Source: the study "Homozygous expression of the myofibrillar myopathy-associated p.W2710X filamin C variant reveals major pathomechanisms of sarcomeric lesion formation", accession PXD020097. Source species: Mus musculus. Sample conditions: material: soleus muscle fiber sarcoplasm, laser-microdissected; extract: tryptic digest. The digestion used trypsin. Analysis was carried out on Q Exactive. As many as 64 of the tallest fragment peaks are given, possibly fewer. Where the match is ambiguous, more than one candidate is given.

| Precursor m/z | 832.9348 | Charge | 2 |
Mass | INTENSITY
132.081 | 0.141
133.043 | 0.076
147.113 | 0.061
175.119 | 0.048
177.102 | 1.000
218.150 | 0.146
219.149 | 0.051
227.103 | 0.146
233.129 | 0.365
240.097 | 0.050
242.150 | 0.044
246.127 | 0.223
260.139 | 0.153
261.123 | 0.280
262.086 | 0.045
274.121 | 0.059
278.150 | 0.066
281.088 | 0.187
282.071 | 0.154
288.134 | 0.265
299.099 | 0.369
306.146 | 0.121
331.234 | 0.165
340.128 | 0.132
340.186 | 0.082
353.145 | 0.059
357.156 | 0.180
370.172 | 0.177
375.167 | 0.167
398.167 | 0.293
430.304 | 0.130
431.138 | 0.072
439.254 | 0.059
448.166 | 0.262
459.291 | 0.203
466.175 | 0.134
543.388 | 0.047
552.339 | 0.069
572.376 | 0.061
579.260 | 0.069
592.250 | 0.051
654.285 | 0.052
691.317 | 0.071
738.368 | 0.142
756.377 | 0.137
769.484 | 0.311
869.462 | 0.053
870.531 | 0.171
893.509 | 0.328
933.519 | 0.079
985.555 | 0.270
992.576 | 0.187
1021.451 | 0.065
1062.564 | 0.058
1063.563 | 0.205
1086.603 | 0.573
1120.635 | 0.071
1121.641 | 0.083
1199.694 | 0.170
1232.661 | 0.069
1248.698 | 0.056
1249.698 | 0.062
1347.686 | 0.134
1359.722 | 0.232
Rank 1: [Carbamidomethyl]-FTC[Carbamidomethyl]ITDTPEIVLAK
Confidence: 70%
Close rivals: -
Neutral mass: 1663.855 Da
What each peak is:
133.043 → immonium C(cam)
147.113 → y1
177.102 → a1
218.150 → y2
227.103 → PE internal
246.127 → C[Carbamidomethyl]I-CO internal
262.086 → TC[Carbamidomethyl] internal
274.121 → C[Carbamidomethyl]I internal
278.150 → a2
288.134 → b2-H2O
306.146 → b2
331.234 → y3
340.186 → PEI internal
357.156 → TC[Carbamidomethyl]I-H2O internal
375.167 → TC[Carbamidomethyl]I internal
430.304 → y4
439.254 → PEIV internal
448.166 → b3-H2O
466.175 → b3
543.388 → y5
552.339 → PEIVL internal
579.260 → b4
769.484 → y7
870.531 → y8
985.555 → y9
1086.603 → y10
1199.694 → y11
1359.722 → y12